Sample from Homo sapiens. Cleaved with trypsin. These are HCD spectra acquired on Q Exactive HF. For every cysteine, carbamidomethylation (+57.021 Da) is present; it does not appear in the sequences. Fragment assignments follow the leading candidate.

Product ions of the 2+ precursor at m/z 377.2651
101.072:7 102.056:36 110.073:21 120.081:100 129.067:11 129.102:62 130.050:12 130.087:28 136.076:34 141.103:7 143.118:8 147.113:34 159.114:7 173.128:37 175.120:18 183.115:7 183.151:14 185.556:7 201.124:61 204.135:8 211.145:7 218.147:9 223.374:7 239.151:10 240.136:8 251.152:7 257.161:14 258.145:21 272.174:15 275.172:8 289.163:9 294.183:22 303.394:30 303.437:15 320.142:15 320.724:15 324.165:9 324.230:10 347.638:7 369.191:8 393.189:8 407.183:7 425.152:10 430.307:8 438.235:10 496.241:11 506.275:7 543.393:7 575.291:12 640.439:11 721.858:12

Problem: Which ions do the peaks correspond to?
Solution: 129.10 -> y1-H2O; 130.09 -> y1-NH3; 147.11 -> y1; 183.15 -> a2; 204.14 -> y2; 211.15 -> b2; 320.72 -> y6^2+; 324.23 -> b3; 430.31 -> y4; 543.39 -> y5; 640.44 -> y6

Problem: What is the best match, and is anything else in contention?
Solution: LPILLGK (fairly confident, 95%)

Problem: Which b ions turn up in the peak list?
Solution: b2 and b3.

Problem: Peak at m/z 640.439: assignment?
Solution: At m/z 640.439 the ion is y6, which denotes the last 6 residues (PILLGK), charge 1+.

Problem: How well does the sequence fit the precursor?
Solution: Calculated m/z 377.2653 implies an error of -0.5 ppm.

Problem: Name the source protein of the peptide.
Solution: 5'-nucleotidase domain-containing protein 4 (NT5DC4, Q86YG4), residues 201 to 207.